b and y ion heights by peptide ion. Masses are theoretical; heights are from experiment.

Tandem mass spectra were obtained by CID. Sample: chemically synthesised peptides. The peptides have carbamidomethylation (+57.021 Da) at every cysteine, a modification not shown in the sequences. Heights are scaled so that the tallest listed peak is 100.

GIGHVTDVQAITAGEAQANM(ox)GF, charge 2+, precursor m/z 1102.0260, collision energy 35
370.143 1 y3
464.262 6 b5
484.186 3 y4
555.223 14 y5
565.309 1 b6
680.336 3 b7
683.282 15 y6
754.319 16 y7
779.405 14 b8
860.437 1 b18(2+)
883.361 3 y8
907.463 34 b9
917.458 16 b19(2+)
940.383 52 y9
978.500 35 b10
988.463 4 y19(2+)
990.976 20 b20(2+)
1011.420 36 y10
1016.973 22 y20(2+)
1019.487 18 b21(2+)
1091.584 100 b11
1112.468 34 y11
1192.632 28 b12
1225.552 27 y12
1263.669 51 b13
1296.589 24 y13
1320.691 19 b14
1424.647 15 y14
1449.733 31 b15
1520.770 22 b16
1523.716 15 y15
1638.743 4 y16
1648.829 14 b17
1719.866 17 b18
1739.791 5 y17
1833.909 3 b19
1838.859 1 y18

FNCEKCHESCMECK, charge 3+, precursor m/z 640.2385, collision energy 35
218.597 1 y3(2+)
262.119 21 b2
284.117 1 y4(2+)
307.143 45 y2
340.147 1 b5(2+)
364.132 1 y5(2+)
420.162 1 b6(2+)
422.149 11 b3
436.186 5 y3
472.170 2 y7(2+)
488.692 23 b7(2+)
540.699 16 y8(2+)
551.192 8 b4
553.213 1 b8(2+)
567.227 23 y4
596.729 8 b9(2+)
620.714 21 y9(2+)
676.744 11 b10(2+)
679.287 2 b5
684.762 26 y10(2+)
727.257 18 y5
742.265 12 b11(2+)
749.283 21 y11(2+)
806.786 53 b12(2+)
814.289 72 y6
829.298 100 y12(2+)
839.317 6 b6
886.320 54 y13(2+)
886.801 54 b13(2+)
943.332 36 y7
976.376 8 b7
1080.391 6 y8
1105.419 3 b8
1192.451 2 b9
1240.421 4 y9
1352.482 3 b10
1368.516 1 y10
1483.522 1 b11
1612.565 1 b12

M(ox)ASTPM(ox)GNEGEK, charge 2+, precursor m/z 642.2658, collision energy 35
219.080 13 b2
276.155 1 y2
306.112 3 b3
333.177 3 y3
407.159 4 b4
439.190 8 y8(2+)
462.219 3 y4
489.713 1 y9(2+)
504.212 1 b5
533.229 3 y10(2+)
576.262 2 y5
633.284 100 y6
708.269 2 b7
780.319 2 y7
822.312 1 b8
877.372 60 y8
951.355 3 b9
978.420 15 y9
1008.376 1 b10
1065.452 20 y10
1136.489 2 y11
1137.419 5 b11

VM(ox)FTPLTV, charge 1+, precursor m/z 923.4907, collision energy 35
332.218 1 y3
394.180 3 b3
429.271 100 y4
495.227 28 b4
530.318 12 y5
592.280 3 b5
677.387 25 y6
705.364 70 b6
806.412 54 b7
824.422 3 y7

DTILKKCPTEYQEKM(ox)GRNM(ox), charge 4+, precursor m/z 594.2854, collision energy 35
217.082 2 b2
247.113 1 y4(2+)
280.096 1 y2
286.176 1 b5(2+)
287.162 1 b7(3+)
319.513 1 b8(3+)
320.631 2 y5(2+)
330.166 2 b3
350.224 1 b6(2+)
353.195 1 b9(3+)
384.678 2 y6(2+)
396.209 1 b10(3+)
396.843 1 y9(3+)
430.239 2 b7(2+)
436.197 1 y3
443.250 2 b4
449.199 1 y7(2+)
450.564 1 b11(3+)
493.219 5 y4
493.250 5 b12(3+)
513.229 2 y8(2+)
529.289 3 b9(2+)
559.234 5 y13(3+)
571.345 3 b5
578.963 100 b14(3+)
594.760 1 y9(2+)
601.932 4 y14(3+)
627.974 2 b15(3+)
640.254 9 y5
659.282 4 y10(2+)
675.342 1 b11(2+)
682.325 49 y16(3+)
699.015 10 b17(3+)
699.440 8 b6
709.806 3 y11(2+)
737.030 2 b18(3+)
739.371 2 b12(2+)
753.703 1 y18(3+)
758.332 19 y12(2+)
768.349 2 y6
803.893 6 b13(2+)
838.347 5 y13(2+)
859.471 3 b7
867.940 7 b14(2+)
897.392 1 y7
902.395 5 y14(2+)
941.458 1 b15(2+)
956.523 1 b8
966.442 1 y15(2+)
1025.450 1 y8
1057.571 1 b9
1130.050 1 y18(2+)
1186.614 1 b10
1188.514 1 y9
1317.556 1 y10
1349.677 1 b11
1477.736 1 b12
1515.657 1 y12
1606.778 1 b13

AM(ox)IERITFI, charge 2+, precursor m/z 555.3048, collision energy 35
219.080 11 b2
279.170 51 y2
309.157 1 b5(2+)
325.205 1 y5(2+)
332.164 5 b3
365.699 1 b6(2+)
380.218 10 y3
389.727 1 y6(2+)
416.223 15 b7(2+)
446.269 1 y7(2+)
461.206 4 b4
489.758 100 b8(2+)
493.302 4 y4
519.786 3 y8(2+)
617.308 9 b5
649.403 7 y5
730.392 31 b6
778.446 16 y6
831.439 82 b7
891.530 35 y7
978.508 23 b8
1038.565 1 y8

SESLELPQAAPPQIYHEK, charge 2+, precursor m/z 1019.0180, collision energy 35
304.114 1 b3
413.214 4 y3
417.198 1 b4
546.241 3 b5
576.278 7 y4
577.304 3 y10(2+)
641.333 10 y11(2+)
659.325 6 b6
689.859 10 y12(2+)
746.401 5 y13(2+)
756.377 2 b7
810.923 3 y14(2+)
817.420 6 y6
867.465 5 y15(2+)
881.444 1 b16(2+)
884.436 12 b8
910.981 10 y16(2+)
914.473 9 y7
945.965 1 b17(2+)
955.473 11 b9
975.502 1 y17(2+)
1011.526 50 y8
1026.510 8 b10
1082.563 28 y9
1123.563 1 b11
1153.600 12 y10
1220.616 1 b12
1281.659 2 y11
1348.674 1 b13
1378.711 100 y12
1461.758 3 b14
1491.795 8 y13
1620.838 2 y14
1624.822 2 b15
1733.922 1 y15
1761.881 2 b16
1820.954 1 y16
1890.923 1 b17

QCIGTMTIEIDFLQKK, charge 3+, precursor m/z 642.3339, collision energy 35
275.208 1 y2
289.096 1 b2
332.213 8 y5(2+)
389.727 1 y6(2+)
402.181 1 b3
403.266 1 y3
446.269 4 y7(2+)
459.202 1 b4
510.790 5 y8(2+)
516.350 4 y4
560.250 1 b5
567.332 8 y9(2+)
617.856 8 y10(2+)
663.419 3 y5
683.376 16 y11(2+)
691.290 1 b6
733.900 14 y12(2+)
762.411 100 y13(2+)
778.446 5 y6
818.953 23 y14(2+)
889.944 3 b15(2+)
891.530 4 y7
898.968 2 y15(2+)
905.422 1 b8
1020.572 4 y8
1034.464 1 b9
1133.656 1 y9
1147.549 1 b10
1234.704 1 y10
1262.576 1 b11
1409.644 1 b12
1650.787 1 b14

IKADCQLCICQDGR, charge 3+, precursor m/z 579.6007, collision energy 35
174.087 1 y3(2+)
175.119 2 y1
232.140 13 y2
238.117 1 y4(2+)
242.186 5 b2
294.644 1 b5(2+)
313.223 1 b3
318.132 17 y5(2+)
347.167 13 y3
358.673 3 b6(2+)
374.674 14 y6(2+)
415.215 11 b7(2+)
428.250 6 b4
454.689 17 y7(2+)
475.226 35 y4
495.231 32 b8(2+)
511.231 11 y8(2+)
551.773 20 b9(2+)
575.261 1 y9(2+)
588.281 9 b5
631.788 14 b10(2+)
635.257 100 y5
655.276 8 y10(2+)
695.817 9 b11(2+)
712.789 2 y11(2+)
716.340 17 b6
748.308 78 y12(2+)
748.341 78 y6
753.331 18 b12(2+)
781.842 3 b13(2+)
812.355 10 y13(2+)
829.424 20 b7
908.371 28 y7
989.454 18 b8
1021.455 2 y8
1102.538 10 b9
1149.514 1 y9
1262.569 1 b10

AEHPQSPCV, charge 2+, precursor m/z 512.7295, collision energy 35
201.087 1 b2
218.103 1 b4(2+)
278.117 6 y2
282.132 1 b5(2+)
338.146 8 b3
374.175 3 b7(2+)
375.170 39 y3
412.690 1 y7(2+)
435.199 1 b4
454.190 100 b8(2+)
462.202 12 y4
477.211 1 y8(2+)
563.257 13 b5
590.260 1 y5
650.289 43 b6
687.313 8 y6
747.342 5 b7
824.372 1 y7
907.373 25 b8
953.415 1 y8

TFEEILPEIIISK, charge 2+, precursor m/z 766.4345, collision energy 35
234.145 2 y2
249.123 3 b2
347.229 6 y3
378.166 4 b3
400.250 1 y7(2+)
460.313 5 y4
507.209 12 b4
573.397 2 y5
577.855 1 y10(2+)
620.293 26 b5
642.376 5 y11(2+)
702.440 3 y6
733.377 53 b6
799.492 100 y7
830.429 1 b7
912.576 64 y8
959.472 2 b8
1025.661 19 y9
1072.556 6 b9
1154.703 9 y10
1185.640 8 b10
1283.746 13 y11
1298.724 9 b11
1385.756 1 b12

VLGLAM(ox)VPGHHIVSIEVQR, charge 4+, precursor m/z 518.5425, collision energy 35
152.092 1 y2(2+)
175.119 2 y1
201.627 3 y3(2+)
213.160 99 b2
266.148 1 y4(2+)
270.181 9 b3
303.178 5 y2
322.690 5 y5(2+)
366.206 8 y6(2+)
376.871 1 b11(3+)
383.265 8 b4
402.246 17 y3
406.563 2 y10(3+)
414.566 4 b12(3+)
415.740 6 y7(2+)
425.570 2 y11(3+)
447.588 19 b13(3+)
454.302 4 b5
472.282 4 y8(2+)
476.599 6 b14(3+)
496.273 6 b10(2+)
514.294 1 b15(3+)
531.289 25 y4
539.956 11 y14(3+)
557.308 16 b16(3+)
563.635 100 y15(3+)
564.803 46 b11(2+)
590.331 3 b17(3+)
601.330 33 y16(3+)
601.338 33 b6
609.341 10 y10(2+)
637.852 3 y11(2+)
644.373 7 y5
658.031 3 y18(3+)
670.879 21 b13(2+)
686.378 82 y12(2+)
700.406 5 b7
714.395 14 b14(2+)
731.405 37 y6
735.912 12 y13(2+)
770.937 3 b15(2+)
797.459 1 b8
809.430 6 y14(2+)
830.473 8 y7
835.458 9 b16(2+)
844.949 7 y15(2+)
854.480 1 b9
901.491 1 y16(2+)
930.001 1 y17(2+)
943.557 1 y8
949.022 1 b18(2+)
986.543 1 y18(2+)
991.539 1 b10
1080.616 1 y9
1128.598 1 b11

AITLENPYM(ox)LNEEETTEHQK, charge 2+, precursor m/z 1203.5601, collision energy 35
399.260 1 b4
412.230 10 y3
528.303 7 b5
541.273 11 y4
642.321 12 y5
642.346 12 b6
679.315 3 y11(2+)
739.398 3 b7
743.368 12 y6
752.833 4 y12(2+)
834.365 1 y13(2+)
872.411 17 y7
882.891 16 y14(2+)
902.462 4 b8
939.912 41 y15(2+)
1001.453 22 y8
1004.434 6 y16(2+)
1049.497 11 b9
1060.976 18 y17(2+)
1111.500 21 y18(2+)
1130.496 17 y9
1130.507 17 b19(2+)
1162.581 50 b10
1244.539 47 y10
1276.624 4 b11
1357.623 37 y11
1405.667 6 b12
1504.658 23 y12
1534.709 5 b13
1663.752 4 b14
1667.722 11 y13
1764.775 100 y14
1764.800 100 b15
1865.847 5 b16
1878.817 25 y15